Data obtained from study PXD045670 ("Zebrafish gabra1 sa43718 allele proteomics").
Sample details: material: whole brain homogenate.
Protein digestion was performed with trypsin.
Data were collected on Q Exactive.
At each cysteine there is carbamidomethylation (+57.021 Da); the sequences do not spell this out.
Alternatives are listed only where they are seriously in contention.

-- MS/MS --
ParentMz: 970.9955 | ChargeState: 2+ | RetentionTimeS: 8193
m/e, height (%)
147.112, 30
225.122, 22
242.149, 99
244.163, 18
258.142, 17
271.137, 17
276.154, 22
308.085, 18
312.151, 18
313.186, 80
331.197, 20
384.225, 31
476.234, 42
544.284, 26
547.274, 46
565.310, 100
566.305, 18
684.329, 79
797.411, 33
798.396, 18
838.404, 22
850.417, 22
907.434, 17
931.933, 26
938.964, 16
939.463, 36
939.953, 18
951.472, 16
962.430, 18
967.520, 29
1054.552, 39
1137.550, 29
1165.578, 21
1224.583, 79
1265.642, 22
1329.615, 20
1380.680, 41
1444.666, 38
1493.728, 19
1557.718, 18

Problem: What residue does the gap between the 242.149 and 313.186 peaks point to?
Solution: The two peaks differ by 71.037; this matches alanine (A), residue mass 71.037.

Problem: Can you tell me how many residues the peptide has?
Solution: The peptide is 18 residues long.

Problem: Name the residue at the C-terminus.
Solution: Lysine (K)

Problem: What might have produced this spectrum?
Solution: LQAALDM(ox)QSGIIHAAEEK (99%)

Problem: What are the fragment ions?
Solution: 147.112 [y1]; 225.122 [b2-17]; 242.149 [b2]; 258.142 [y2-18]; 271.137 [int(QAA)]; 276.154 [y2]; 313.186 [b3]; 384.225 [b4]; 476.234 [y4]; 547.274 [y5]; 684.329 [y6]; 797.411 [y7]; 850.417 [y16(2+)]; 967.520 [y9]; 1054.552 [y10]; 1165.578 [y11-17]; 1265.642 [y12-64]; 1380.680 [y13-64]; 1444.666 [y13]
Probable second peptide in the scan: ESLSDSVSGELSADPHSPK, 2+, precursor 971.45. Ions: 244.163 [y2]; 331.197 [y3]; 565.310 [y5]; 838.404 [y8]; 1137.550 [y11]; 1224.583 [y12]